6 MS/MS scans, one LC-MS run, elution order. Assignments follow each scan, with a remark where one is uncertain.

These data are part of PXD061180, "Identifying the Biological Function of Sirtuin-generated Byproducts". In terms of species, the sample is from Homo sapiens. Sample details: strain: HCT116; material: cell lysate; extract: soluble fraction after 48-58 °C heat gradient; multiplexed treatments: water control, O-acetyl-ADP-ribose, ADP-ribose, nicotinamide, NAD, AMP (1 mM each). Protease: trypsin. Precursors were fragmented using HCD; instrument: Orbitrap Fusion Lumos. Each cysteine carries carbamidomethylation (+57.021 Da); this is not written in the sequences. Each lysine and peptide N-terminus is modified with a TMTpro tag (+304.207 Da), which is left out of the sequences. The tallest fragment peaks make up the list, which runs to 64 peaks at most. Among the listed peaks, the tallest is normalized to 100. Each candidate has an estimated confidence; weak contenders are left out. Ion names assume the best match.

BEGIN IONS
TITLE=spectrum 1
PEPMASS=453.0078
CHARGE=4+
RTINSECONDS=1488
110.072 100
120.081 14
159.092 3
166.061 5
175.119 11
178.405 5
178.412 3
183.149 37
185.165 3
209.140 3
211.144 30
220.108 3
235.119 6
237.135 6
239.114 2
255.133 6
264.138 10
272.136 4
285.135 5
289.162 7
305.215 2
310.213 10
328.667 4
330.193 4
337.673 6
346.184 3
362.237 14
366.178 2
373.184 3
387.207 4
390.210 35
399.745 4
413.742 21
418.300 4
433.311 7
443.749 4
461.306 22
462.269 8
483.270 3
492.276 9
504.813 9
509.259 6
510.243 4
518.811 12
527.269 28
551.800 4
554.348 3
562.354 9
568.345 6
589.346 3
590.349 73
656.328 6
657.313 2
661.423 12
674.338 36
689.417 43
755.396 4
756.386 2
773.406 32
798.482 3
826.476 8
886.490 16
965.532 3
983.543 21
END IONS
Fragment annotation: 175.12 is y1+ | 289.16 is y2+ | 390.21 is y3+ | 527.27 is y4+ | 264.14 is y4++ | 674.34 is y5+ | 337.67 is y5++ | 773.41 is y6+ | 387.21 is y6++ | 886.49 is y7+ | 443.75 is y7++ | 983.54 is y8+ | 492.28 is y8++ | 483.27 is y12+++ | 362.24 is b1+ | 461.31 is b2+ | 590.35 is b3+ | 689.42 is b4+ | 826.48 is b5+ | 413.74 is b5++ | 462.27 is b6++ | 518.81 is b7++ | 568.35 is b8++ | 272.14 is y2-NH3+ | 373.18 is y3-NH3+ | 509.26 is y4-H2O+ | 510.24 is y4-NH3+ | 255.13 is y4-H2O++ | 656.33 is y5-H2O+ | 657.31 is y5-NH3+ | 328.67 is y5-H2O++ | 755.40 is y6-H2O+ | 756.39 is y6-NH3+ | 965.53 is y8-H2O+ | 551.80 is y9-H2O++ | 433.31 is a2+ | 562.35 is a3+ | 661.42 is a4+ | 798.48 is a5+ | 183.15 is int(PL-CO) | 209.14 is int(VH-CO) | 211.14 is int(PL) | 235.12 is int(HP) | 237.14 is int(VH) | 239.11 is int(HT) | 285.14 is int(FH) | 310.21 is int(PLV) | 366.18 is int(EVH) | 110.07 is immonium H | 120.08 is immonium F | 305.22 is intact tag
Proposed peptide: GVEVHPLVFHTNR [secure]
Precursor error: +0.2 ppm; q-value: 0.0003; Source protein: GTP-binding nuclear protein Ran (RAN, P62826)

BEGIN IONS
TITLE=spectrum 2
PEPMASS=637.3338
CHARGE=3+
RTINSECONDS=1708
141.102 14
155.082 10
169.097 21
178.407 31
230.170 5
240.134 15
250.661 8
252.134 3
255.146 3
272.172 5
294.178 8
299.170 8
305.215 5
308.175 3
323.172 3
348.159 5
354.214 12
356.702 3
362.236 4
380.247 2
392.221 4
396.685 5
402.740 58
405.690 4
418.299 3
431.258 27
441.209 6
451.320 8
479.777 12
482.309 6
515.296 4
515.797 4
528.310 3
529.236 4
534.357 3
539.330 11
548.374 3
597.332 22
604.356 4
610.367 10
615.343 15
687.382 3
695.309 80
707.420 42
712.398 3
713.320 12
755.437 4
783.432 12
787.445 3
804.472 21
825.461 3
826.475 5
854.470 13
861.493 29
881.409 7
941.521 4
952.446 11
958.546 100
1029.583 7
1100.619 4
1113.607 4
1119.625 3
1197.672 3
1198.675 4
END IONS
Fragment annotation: 272.17 is y2+ | 482.31 is y4+ | 539.33 is y5+ | 610.37 is y6+ | 707.42 is y7+ | 354.21 is y7++ | 804.47 is y8+ | 402.74 is y8++ | 861.49 is y9+ | 958.55 is y10+ | 479.78 is y10++ | 1029.58 is y11+ | 515.30 is y11++ | 1100.62 is y12+ | 1197.67 is y13+ | 362.24 is b1+ | 529.24 is b2+ | 713.32 is b4+ | 881.41 is b6+ | 952.45 is b7+ | 255.15 is y2-NH3+ | 787.45 is y8-NH3+ | 941.52 is y10-NH3+ | 528.31 is b3-H3PO4+ | 615.34 is b4-H3PO4+ | 695.31 is b4-H2O+ | 712.40 is b5-H3PO4+ | 783.43 is b6-H3PO4+ | 854.47 is b7-H3PO4+ | 141.10 is int(PA-CO) | 155.08 is int(PG) | 169.10 is int(PA) | 240.13 is int(PAA) | 252.13 is int(PGP) | 323.17 is int(APGP) | 305.22 is intact tag | 515.80 is y11++ isotope | 1198.68 is y13+ isotope
Proposed peptide: GS[Phospho]PSPAAPGPPAGPLPR [secure]
Precursor error: +0.6 ppm; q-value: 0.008; Source protein: Capping protein, Arp2/3 and myosin-I linker protein 2 (CARMIL2, Q6F5E8)

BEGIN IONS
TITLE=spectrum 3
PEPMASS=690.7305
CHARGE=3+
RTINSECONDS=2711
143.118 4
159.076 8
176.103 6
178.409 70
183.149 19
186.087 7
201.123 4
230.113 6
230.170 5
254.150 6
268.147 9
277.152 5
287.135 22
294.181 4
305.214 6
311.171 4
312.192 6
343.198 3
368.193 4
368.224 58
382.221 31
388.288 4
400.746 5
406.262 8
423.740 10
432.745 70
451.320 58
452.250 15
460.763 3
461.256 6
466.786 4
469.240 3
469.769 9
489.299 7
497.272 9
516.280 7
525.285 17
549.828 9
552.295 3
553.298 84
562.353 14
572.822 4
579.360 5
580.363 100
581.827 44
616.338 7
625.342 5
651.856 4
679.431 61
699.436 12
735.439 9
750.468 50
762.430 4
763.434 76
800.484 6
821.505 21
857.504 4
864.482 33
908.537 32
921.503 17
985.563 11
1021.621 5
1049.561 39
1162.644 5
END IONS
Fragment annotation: 451.32 is y1+ | 580.36 is y2+ | 679.43 is y3+ | 750.47 is y4+ | 821.51 is y5+ | 908.54 is y6+ | 1021.62 is y7+ | 406.26 is b1+ | 553.30 is b2+ | 763.43 is b4+ | 864.48 is b5+ | 921.50 is b6+ | 1049.56 is b7+ | 1162.64 is b8+ | 562.35 is y2-H2O+ | 489.30 is b2-CH4SO+ | 699.44 is b4-CH4SO+ | 800.48 is b5-CH4SO+ | 857.50 is b6-CH4SO+ | 985.56 is b7-CH4SO+ | 735.44 is a4+ | 159.08 is int(TG) | 186.09 is int(GQ) | 201.12 is int(LS) | 230.11 is int(SAA) | 287.14 is int(TGQ) | 294.18 is int(PIT-H2O) | 312.19 is int(PIT) | 343.20 is int(LSAA) | 497.27 is int(PITGQ) | 305.21 is intact tag
Proposed peptide: TM[Oxidation]PITGQLSAAVEK [secure]
Precursor error: +0.4 ppm; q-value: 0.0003; Source protein: Methyl-CpG-binding domain protein 3 (MBD3, O95983)

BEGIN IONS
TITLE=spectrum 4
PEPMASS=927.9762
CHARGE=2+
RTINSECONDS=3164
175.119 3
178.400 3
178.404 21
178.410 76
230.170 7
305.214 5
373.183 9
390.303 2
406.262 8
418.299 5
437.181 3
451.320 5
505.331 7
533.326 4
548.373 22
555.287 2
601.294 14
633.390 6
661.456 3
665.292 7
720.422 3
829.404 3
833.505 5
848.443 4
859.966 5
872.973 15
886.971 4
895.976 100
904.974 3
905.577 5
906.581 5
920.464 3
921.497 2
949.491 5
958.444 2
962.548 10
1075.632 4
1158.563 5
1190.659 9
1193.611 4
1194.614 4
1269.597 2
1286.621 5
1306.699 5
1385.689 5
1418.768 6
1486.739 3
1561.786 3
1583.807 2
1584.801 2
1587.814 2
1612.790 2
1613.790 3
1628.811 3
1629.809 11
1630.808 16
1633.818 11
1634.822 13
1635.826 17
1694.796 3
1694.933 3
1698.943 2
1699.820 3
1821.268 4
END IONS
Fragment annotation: 175.12 is y1+ | 437.18 is y3+ | 665.29 is y5+ | 406.26 is b1+ | 505.33 is b2+ | 633.39 is b3+ | 720.42 is b4+ | 833.51 is b5+ | 962.55 is b6+ | 1075.63 is b7+ | 1190.66 is b8+ | 1418.77 is b10+ | 373.18 is y3-CH4SO+ | 601.29 is y5-CH4SO+ | 829.40 is y7-CH4SO+ | 958.44 is y8-CH4SO+ | 1158.56 is y10-CH4SO+ | 1286.62 is y11-CH4SO+ | 1385.69 is y12-CH4SO+ | 895.98 is prec-CH4SO++ | 305.21 is intact tag
Proposed peptide: TVQSLEIDLDS[Formyl]M[Oxidation]R [uncertain]

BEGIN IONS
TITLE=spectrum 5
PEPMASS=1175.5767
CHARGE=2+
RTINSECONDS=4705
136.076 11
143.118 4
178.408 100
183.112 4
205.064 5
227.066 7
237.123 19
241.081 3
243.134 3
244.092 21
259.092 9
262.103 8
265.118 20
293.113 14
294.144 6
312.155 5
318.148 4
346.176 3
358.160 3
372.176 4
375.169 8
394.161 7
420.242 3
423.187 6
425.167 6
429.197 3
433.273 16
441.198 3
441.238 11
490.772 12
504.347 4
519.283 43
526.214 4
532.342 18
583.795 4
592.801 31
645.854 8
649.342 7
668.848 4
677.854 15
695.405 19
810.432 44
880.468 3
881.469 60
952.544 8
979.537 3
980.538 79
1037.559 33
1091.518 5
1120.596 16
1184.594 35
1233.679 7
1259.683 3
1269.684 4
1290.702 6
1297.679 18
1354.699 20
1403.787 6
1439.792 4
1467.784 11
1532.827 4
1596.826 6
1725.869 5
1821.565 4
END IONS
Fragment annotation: 262.10 is y2+ | 425.17 is y3+ | 526.21 is y4+ | 433.27 is b1+ | 532.34 is b2+ | 695.41 is b3+ | 810.43 is b4+ | 881.47 is b5+ | 980.54 is b6+ | 1037.56 is b7+ | 1184.59 is b8+ | 1297.68 is b9+ | 1354.70 is b10+ | 1467.78 is b11+ | 1596.83 is b12+ | 1725.87 is b13+ | 244.09 is y2-H2O+ | 1120.60 is b8-CH4SO+ | 1233.68 is b9-CH4SO+ | 1290.70 is b10-CH4SO+ | 1403.79 is b11-CH4SO+ | 1532.83 is b12-CH4SO+ | 504.35 is a2+ | 952.54 is a6+ | 1269.68 is a9+ | 1439.79 is a11+ | 205.06 is int(GM[Oxidation]) | 237.12 is int(TY-CO) | 241.08 is int(EE-H2O) | 243.13 is int(IE) | 259.09 is int(EE) | 265.12 is int(TY) | 293.11 is int(YE) | 318.15 is int(GM[Oxidation]L) | 358.16 is int(EEV) | 372.18 is int(IEE) | 375.17 is int(AVGM[Oxidation]) | 394.16 is int(TYE) | 429.20 is int(GIEE) | 136.08 is immonium Y
Proposed peptide: QVYDAVGM[Oxidation]LGIEEVTYEN [secure]
Precursor error: +0.7 ppm; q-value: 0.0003; Source protein: Neurolysin, mitochondrial (NLN, Q9BYT8)

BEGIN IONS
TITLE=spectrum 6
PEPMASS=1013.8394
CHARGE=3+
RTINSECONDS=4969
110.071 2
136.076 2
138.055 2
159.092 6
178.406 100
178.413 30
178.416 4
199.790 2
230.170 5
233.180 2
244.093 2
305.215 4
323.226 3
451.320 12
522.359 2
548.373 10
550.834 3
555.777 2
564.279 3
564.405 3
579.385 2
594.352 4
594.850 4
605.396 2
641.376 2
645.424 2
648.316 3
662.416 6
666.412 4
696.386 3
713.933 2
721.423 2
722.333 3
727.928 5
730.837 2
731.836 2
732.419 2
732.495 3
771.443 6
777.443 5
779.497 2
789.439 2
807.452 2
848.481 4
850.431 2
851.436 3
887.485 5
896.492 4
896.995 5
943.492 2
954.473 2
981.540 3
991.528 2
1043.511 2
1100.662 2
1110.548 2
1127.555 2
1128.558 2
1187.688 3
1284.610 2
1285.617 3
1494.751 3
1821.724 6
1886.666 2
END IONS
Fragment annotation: 451.32 is y1+ | 548.37 is y2+ | 605.40 is y3+ | 662.42 is y4+ | 777.44 is y5+ | 848.48 is y6+ | 1285.62 is y21++ | 696.39 is b3+ | 1127.56 is b7+ | 136.08 is immonium Y | 159.09 is immonium W | 305.22 is intact tag | 1128.56 is b7+ isotope
Proposed peptide: YDIDTNTWM[Oxidation]LLSEDTAADGGPK at M+2 [probable]
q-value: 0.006; Source protein: Muskelin (MKLN1, Q9UL63)